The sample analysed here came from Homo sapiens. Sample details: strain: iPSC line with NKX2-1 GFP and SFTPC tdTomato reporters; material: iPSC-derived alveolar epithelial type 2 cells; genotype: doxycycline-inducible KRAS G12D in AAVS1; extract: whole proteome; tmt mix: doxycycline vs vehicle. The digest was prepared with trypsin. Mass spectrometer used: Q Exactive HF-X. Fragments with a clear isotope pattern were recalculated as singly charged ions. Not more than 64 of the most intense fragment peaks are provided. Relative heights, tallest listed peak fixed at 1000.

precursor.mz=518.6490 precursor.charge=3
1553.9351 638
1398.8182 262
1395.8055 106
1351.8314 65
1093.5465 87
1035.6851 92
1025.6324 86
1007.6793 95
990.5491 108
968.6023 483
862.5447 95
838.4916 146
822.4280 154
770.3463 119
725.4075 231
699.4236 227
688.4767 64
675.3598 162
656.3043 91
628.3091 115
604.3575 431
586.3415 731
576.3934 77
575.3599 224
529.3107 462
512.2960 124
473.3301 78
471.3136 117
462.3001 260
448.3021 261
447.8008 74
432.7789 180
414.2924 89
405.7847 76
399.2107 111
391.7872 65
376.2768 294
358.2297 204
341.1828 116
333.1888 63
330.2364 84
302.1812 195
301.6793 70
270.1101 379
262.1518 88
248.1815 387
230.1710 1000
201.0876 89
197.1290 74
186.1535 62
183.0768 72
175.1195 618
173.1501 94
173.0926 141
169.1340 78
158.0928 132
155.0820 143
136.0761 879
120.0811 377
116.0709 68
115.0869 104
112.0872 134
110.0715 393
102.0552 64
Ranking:
- [TMT6plex]-QIDILGRPVSAR (99%)
Modified residues: a TMT 6/10/11-plex tag on the N-terminus | Theoretical neutral mass: 1552.9252 Da | Precursor error: -0.0 ppm | Protein: Zinc finger protein with KRAB and SCAN domains 8 (ZKSCAN8, Q15776) | Residues: 132-143 | Neutral mass: 1552.925 Da
Assigned peaks:
230.1710 → whole tag
586.3415 → b(3)
1553.9351 → prec
175.1195 → y(1)
968.6023 → y(9)
529.3107 → y(5)
725.4075 → y(7)-NH3
699.4236 → b(4)
358.2297 → b(1)
838.4916 → y(8)-NH3
112.0872 → R-NH3 immonium
158.0928 → y(1)-NH3
471.3136 → b(2)
1025.6324 → b(7)
330.2364 → a(1)
333.1888 → y(3)